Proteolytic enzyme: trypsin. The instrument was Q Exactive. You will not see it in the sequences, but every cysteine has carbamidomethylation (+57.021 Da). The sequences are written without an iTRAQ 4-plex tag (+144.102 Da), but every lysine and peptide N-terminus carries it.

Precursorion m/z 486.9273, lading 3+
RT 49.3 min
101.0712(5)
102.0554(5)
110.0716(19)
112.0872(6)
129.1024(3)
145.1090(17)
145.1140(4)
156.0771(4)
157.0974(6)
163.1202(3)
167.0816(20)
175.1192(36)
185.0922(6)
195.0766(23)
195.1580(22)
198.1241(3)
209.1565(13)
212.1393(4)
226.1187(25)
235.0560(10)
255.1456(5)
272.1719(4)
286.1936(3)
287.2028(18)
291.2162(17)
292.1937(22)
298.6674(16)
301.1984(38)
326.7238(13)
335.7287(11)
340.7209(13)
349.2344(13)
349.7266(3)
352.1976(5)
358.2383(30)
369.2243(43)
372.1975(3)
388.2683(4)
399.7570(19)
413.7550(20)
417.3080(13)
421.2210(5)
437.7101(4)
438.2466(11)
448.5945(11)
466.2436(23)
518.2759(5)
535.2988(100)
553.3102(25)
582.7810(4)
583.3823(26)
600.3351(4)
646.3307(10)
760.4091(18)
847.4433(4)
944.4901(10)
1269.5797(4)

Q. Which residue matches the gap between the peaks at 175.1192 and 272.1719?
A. The distance between the peaks is 97.0527, which fits the residue mass of proline (P), 97.0528.

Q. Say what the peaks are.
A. 175.1192 [y1 +R], 272.1719 [y2 +P], 369.2243 [y3 +P], 417.3080 [b1 +K], 209.1565 [b1 2+], 301.1984 [b3 2+ +PS], 349.7266 [b4 2+ +P], 413.7550 [b5 2+ +Q], 255.1456 [y2-NH3], 352.1976 [y3-NH3], 438.2466 [y4-H3PO4], 535.2988 [y5-H3PO4], 760.4091 [y7-H3PO4], 847.4433 [y8-H3PO4], 944.4901 [y9-H3PO4], 583.3823 [b3-H2O], 292.1937 [b3-H2O 2+], 340.7209 [b4-H2O 2+], 157.0974 [internal PS-CO], 167.0816 [internal PS-H2O], 185.0922 [internal PS], 198.1241 [internal PQ-CO], 226.1187 [internal PQ], 101.0712 [Imm-Q], 112.0872 [Imm-R-NH3], 145.1090 [intact tag]

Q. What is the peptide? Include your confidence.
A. KPSPQPS[+79.9663]PPR
P(correct): 0.99